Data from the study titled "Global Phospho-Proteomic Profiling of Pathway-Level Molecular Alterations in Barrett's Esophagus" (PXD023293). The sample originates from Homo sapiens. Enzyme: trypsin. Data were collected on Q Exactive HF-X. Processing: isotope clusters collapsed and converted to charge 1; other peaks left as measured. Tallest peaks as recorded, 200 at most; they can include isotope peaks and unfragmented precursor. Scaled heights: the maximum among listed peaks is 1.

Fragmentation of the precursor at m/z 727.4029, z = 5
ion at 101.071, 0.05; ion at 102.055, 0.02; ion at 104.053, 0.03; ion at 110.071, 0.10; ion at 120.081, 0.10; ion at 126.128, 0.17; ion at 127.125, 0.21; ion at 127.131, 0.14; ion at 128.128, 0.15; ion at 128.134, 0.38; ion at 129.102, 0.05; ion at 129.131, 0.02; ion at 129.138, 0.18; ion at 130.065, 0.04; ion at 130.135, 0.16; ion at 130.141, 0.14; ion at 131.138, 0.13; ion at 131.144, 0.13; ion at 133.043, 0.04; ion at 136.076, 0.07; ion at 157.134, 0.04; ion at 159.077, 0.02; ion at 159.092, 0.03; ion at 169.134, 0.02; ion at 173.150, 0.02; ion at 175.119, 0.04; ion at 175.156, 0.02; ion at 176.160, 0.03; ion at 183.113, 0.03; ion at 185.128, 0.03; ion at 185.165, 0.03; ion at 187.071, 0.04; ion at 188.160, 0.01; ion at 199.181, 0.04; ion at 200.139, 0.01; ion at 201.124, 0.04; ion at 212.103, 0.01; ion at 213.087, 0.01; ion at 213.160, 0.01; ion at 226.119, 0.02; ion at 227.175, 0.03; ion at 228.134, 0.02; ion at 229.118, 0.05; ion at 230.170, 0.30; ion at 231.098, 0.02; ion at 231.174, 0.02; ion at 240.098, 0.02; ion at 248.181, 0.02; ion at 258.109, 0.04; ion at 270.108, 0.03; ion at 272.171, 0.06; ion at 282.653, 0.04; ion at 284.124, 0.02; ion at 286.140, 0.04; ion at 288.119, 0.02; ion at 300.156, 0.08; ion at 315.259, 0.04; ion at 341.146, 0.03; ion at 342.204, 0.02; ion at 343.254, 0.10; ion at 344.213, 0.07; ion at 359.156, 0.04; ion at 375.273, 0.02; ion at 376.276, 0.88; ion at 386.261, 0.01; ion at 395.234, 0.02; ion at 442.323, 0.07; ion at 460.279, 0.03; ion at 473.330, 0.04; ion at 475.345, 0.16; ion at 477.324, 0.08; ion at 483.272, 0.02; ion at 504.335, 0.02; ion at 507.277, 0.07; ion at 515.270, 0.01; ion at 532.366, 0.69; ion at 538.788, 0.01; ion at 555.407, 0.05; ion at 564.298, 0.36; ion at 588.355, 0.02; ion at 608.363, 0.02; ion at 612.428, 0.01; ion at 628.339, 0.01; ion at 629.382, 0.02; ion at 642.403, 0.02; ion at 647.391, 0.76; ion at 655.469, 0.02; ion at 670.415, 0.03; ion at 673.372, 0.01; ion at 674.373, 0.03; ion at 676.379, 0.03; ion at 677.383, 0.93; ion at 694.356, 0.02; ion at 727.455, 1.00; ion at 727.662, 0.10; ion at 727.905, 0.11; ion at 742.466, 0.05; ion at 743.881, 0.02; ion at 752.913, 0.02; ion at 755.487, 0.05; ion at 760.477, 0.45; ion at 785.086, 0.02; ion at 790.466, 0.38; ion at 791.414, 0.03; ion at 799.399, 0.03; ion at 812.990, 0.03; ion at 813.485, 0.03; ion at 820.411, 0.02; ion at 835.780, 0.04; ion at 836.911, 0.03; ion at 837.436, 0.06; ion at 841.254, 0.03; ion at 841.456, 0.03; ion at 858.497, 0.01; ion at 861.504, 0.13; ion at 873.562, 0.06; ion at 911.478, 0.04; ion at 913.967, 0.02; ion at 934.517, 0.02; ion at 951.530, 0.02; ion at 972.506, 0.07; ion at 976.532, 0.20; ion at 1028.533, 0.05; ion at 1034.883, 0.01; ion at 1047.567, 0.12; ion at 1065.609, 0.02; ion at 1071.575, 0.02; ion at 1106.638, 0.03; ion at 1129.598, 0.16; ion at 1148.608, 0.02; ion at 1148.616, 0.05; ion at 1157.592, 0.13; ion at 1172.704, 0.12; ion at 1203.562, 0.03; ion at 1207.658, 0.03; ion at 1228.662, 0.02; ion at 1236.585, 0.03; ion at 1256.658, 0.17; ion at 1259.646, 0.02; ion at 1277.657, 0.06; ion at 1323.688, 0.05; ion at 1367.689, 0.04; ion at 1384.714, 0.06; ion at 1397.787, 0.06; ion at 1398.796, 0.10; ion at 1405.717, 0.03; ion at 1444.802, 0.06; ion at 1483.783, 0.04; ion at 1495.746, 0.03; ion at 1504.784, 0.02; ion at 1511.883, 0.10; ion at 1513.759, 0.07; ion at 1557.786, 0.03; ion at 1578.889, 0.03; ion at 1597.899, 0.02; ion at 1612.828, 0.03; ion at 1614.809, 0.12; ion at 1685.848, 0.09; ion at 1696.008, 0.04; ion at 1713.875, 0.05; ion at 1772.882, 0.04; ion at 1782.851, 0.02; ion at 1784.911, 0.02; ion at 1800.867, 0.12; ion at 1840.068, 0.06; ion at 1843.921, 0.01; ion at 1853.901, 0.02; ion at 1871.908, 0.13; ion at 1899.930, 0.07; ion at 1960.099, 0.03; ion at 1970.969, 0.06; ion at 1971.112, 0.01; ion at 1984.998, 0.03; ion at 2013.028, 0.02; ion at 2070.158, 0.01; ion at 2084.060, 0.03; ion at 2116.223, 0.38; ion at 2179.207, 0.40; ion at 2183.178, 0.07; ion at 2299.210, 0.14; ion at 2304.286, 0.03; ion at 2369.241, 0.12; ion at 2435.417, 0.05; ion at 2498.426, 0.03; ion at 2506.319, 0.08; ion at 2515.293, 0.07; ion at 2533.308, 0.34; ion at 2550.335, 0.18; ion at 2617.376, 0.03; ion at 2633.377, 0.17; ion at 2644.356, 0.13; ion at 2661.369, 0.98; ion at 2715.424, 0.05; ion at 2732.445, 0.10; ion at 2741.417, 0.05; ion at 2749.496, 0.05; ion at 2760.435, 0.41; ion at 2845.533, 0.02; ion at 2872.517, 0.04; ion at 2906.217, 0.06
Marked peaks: y1 (376.28) | y2 (475.35) | y3 (532.37) | y4 (647.39) | y5 (760.48) | y6 (873.56) | b1 (344.21) | b2 (507.28) | b3 (564.30) | b4 (677.38) | b5 (790.47) | b6 (861.50) | b7 (976.53) | b8 (1047.57) | b9 (1148.62) | b10 (1277.66) | b11 (1405.72) | b12 (1504.78) | b15^2 (913.97) | b17 (2299.21) | b19 (2533.31) | b20 (2661.37) | b21 (2760.44) | y4-H2O (629.38) | y5-H2O (742.47) | b10-H2O (1259.65) | b19-H2O (2515.29) | b20-NH3 (2644.36) | a20 (2633.38) | a21 (2732.45) | LA-CO internal (157.13) | AD-CO internal (159.08) | LA internal (185.13) | VI-CO internal (185.17) | AD internal (187.07) | IL-CO internal (199.18) | QV-CO internal (200.14) | LD-CO internal (201.12) | TE-H2O internal (213.09) | VI internal (213.16) | IL internal (227.18) | QV internal (228.13) | LD internal (229.12) | TE internal (231.10) | EQ-H2O internal (240.10) | EQ internal (258.11) | DAT-H2O internal (270.11) | LDG internal (286.14) | DAT internal (288.12) | LAD internal (300.16) | TEQ-H2O internal (341.15) | ILD internal (342.20) | TEQ internal (359.16) | imm(Q) (101.07) | imm(E) (102.06) | imm(H) (110.07) | imm(Y) (136.08) | intact tag (230.17) | reporter (126.13) | reporter (127.13) | reporter (127.13) | reporter (128.13) | reporter (128.13) | reporter (129.13) | reporter (129.14) | reporter (130.14) | reporter (130.14) | reporter (131.14) | reporter (131.14) | intact tag iso1 (231.17)
Interpretation: [+229.1629]-NYGILADATEQVGQHK[+229.1629]DAYQVILDGVK[+229.1629]
Probability: 0.99
Theoretical neutral mass: 3631.9818 Da | Precursor mass error: -1.0 ppm | Intensity explained: 60% | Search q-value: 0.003 | Protein: Apoptosis inhibitor 5 (API5, Q9BZZ5) | Protein's organism: Homo sapiens | Stretches of unproven order: G13-H15, K16-D17, A18-Y19